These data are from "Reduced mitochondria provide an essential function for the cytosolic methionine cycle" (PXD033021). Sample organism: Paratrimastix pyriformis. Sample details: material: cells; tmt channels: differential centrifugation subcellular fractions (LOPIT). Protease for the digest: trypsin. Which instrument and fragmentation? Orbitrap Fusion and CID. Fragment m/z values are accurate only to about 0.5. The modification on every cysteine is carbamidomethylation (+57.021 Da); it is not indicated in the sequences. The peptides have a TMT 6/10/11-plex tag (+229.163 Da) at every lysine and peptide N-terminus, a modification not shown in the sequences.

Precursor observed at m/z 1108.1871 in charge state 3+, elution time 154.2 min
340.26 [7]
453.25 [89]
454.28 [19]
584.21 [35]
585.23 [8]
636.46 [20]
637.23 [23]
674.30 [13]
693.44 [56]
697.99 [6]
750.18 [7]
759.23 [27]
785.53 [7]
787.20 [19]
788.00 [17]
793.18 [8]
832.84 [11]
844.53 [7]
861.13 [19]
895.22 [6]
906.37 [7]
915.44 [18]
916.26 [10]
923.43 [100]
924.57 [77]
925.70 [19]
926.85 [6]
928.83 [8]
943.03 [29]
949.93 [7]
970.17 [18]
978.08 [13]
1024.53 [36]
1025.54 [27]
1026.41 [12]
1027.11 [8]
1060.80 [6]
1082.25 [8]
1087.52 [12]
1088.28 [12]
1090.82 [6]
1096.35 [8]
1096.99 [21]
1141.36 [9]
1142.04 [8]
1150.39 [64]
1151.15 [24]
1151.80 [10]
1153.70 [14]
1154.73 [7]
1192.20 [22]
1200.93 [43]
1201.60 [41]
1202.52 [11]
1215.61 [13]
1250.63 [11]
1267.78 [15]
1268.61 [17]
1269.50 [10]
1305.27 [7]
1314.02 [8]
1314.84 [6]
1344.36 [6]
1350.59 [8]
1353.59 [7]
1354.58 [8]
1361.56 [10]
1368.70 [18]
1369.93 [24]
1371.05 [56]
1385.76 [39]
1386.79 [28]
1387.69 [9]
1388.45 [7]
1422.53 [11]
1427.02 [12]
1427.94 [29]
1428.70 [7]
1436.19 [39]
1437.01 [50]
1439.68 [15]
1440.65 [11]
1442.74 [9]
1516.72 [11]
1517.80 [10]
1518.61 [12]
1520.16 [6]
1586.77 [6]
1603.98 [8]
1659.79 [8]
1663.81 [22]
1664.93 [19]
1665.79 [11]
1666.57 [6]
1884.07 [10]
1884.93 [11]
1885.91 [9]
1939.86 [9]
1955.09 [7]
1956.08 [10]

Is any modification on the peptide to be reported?
No modifications to list.

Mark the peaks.
453.25: y4; 584.21: y5 +M; 923.43: y8 +PEL; 1024.53: y9 +T; 1153.70: y10 +E; 1368.70: y12 +TN; 1439.68: y13 +A; 1659.79: y15 +GY; 1268.61: y24^2+; 674.30: b4; 844.53: b6 +IG; 915.44: b7 +A; 1087.52: b9 +GD; 1215.61: b10 +Q; 1385.76: b12 +GI; 693.44: b12^2+; 1516.72: b13 +M; 1663.81: b14 +F; 832.84: b14^2+; 861.13: b15^2+ +G; 1955.09: b17 +YA; 978.08: b17^2+; 1150.39: b20^2+ +TNE; 1200.93: b21^2+ +T; 1250.63: y11-NH3; 1350.59: y12-H2O; 454.28: y4 M+1; 585.23: y5 M+1; 916.26: b7 M+1; 1025.54: y9 M+1; 1154.73: y10 M+1; 1386.79: b12 M+1; 1440.65: y13 M+1; 1517.80: b13 M+1; 1664.93: b14 M+1

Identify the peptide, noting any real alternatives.
AEEDIGAGDQGIMFGYATNETPELMPLSH
Est. probability: 0.99

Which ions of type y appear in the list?
y4, y5, y8, y9, y10, y12, y13, y15 and y24.

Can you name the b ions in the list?
b4, b6, b7, b9, b10, b12, b13, b14, b15, b17, b20 and b21.

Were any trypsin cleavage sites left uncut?
It has none.

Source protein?
S-adenosylmethionine synthase (PAPYR_3833, A0ABQ8UNS9), residues 117 to 145.